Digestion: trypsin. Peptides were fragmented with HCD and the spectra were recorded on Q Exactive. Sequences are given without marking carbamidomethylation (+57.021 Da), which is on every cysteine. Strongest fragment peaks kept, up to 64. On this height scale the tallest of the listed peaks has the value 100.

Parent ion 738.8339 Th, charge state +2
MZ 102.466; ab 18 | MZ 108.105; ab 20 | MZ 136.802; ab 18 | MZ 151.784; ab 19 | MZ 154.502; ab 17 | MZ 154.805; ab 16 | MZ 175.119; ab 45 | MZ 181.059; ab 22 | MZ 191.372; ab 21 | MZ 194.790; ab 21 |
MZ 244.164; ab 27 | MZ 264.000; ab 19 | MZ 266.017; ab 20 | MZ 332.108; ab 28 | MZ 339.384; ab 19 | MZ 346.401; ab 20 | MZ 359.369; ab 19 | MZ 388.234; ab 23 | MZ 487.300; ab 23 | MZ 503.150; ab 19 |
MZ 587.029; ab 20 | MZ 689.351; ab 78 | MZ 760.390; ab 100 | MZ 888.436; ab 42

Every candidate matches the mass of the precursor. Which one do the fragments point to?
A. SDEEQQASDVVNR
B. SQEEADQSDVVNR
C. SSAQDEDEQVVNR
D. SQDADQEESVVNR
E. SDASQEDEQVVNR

Best fit: A

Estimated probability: 0.99
Explained peaks:
y1 175.119
b3 332.108
y3 388.234
y4 487.300
y6 689.351
y7 760.390
y8 888.436